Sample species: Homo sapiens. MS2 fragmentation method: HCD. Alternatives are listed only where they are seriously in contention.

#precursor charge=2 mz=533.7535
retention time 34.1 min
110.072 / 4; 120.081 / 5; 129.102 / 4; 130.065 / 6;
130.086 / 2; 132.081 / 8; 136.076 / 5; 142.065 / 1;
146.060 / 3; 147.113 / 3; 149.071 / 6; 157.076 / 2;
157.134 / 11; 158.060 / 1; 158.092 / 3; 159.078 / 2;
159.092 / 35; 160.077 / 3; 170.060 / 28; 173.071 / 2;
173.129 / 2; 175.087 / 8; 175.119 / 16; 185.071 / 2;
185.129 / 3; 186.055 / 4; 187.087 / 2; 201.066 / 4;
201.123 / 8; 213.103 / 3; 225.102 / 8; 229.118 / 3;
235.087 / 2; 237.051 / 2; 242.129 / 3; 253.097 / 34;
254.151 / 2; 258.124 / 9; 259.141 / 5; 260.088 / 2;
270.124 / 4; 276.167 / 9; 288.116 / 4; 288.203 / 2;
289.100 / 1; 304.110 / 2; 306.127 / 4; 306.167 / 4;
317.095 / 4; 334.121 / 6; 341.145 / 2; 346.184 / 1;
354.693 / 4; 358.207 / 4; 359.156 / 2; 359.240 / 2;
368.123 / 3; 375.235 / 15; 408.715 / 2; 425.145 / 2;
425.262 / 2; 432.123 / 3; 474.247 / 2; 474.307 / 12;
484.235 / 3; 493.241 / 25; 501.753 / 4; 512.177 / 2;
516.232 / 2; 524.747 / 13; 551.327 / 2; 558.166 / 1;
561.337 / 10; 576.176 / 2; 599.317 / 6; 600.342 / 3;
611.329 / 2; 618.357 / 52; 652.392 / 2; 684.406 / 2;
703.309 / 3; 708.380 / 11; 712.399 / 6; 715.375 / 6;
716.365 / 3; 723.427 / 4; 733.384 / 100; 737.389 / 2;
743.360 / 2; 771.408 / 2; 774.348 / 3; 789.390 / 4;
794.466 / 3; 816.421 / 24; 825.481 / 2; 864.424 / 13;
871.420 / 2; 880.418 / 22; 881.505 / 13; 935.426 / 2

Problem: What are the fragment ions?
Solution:
| m/z | ion |
|---|---|
| 158.09 | y(1)-17 |
| 159.09 | immonium W |
| 173.13 | int. VT-28 |
| 175.12 | y(1) |
| 201.12 | int. VT |
| 259.14 | y(2)-17 |
| 260.09 | int. DGS |
| 270.12 | b(2)-64 |
| 276.17 | y(2) |
| 306.13 | a(2) |
| 334.12 | b(2) |
| 358.21 | y(3)-17 |
| 359.16 | int. DGSV |
| 375.24 | y(3) |
| 474.31 | y(4) |
| 501.75 | prec-64^2 |
| 524.75 | prec-18^2 |
| 561.34 | y(5) |
| 600.34 | y(6)-18 |
| 618.36 | y(6) |
| 715.38 | y(7)-18 |
| 733.38 | y(7) |
| 816.42 | y(8)-64 |
| 880.42 | y(8) |

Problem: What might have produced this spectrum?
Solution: WM[Oxidation]DGSVVTR
Chance of being right: 0.99

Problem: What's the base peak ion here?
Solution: The ion y(7) gives the peak at m/z 733.384; it corresponds to the last 7 residues (DGSVVTR), charge 1+.

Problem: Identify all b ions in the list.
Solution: b2.